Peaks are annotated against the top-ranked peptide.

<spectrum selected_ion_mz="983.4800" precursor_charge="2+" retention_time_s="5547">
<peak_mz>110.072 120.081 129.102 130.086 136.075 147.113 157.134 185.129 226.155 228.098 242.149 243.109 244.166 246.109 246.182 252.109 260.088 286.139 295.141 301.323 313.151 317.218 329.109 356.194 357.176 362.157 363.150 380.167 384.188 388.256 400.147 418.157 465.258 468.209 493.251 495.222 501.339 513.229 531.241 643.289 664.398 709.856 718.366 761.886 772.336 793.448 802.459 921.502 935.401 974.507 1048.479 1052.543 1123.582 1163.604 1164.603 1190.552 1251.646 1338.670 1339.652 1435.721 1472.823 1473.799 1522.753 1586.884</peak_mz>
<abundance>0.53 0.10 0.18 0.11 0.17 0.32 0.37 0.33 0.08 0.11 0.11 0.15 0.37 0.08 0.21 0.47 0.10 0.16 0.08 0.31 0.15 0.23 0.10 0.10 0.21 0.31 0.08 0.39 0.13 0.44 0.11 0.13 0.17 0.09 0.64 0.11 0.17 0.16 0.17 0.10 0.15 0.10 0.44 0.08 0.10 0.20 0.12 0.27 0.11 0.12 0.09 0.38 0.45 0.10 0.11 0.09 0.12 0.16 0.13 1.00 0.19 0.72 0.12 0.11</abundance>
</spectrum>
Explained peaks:
- 147.113: y1
- 246.182: y2
- 317.218: y3
- 388.256: y4
- 501.339: y5
- 664.398: y6
- 793.448: y7
- 921.502: y8
- 1052.543: y9
- 1123.582: y10
- 1251.646: y11
- 1338.670: y12
- 1435.721: y13
- 718.366: y13²⁺
- 1522.753: y14
- 761.886: y14²⁺
- 185.129: b2
- 242.149: b3
- 357.176: b4
- 531.241: b6
- 129.102: y1-H2O
- 130.086: y1-NH3
- 709.856: y13-NH3²⁺
- 513.229: b6-H2O
- 157.134: a2
- 260.088: GDS internal
- 286.139: LGD internal
- 295.141: PSQ-H2O internal
- 313.151: PSQ internal
- 384.188: PSQA internal
- 643.289: PSQAMQ internal
- 136.075: imm. Y
Candidates, best first:
#1 ALGDSSPSQAMQEYIAAVK - high, 99%
Modifications: none
Formula: C84H136N22O30S
Mass error: -3.0 ppm
Explained intensity: 53%
Bond coverage: 17 of 18
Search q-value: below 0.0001
From protein: Acyl-CoA-binding domain-containing protein 6 (Acbd6, Q9D061)
Measured neutral mass: 1964.945 Da
Stretches of unproven order: A1-L2

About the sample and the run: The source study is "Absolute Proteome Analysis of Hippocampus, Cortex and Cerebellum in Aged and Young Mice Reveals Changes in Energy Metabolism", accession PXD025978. In terms of species, the sample is from Mus musculus. Experimental condition: strain: C57BL/10J; extract: SDS lysate, MED FASP LysC and trypsin digest. The digest was prepared with trypsin. Note that the data were acquired on Q Exactive HF with HCD fragmentation.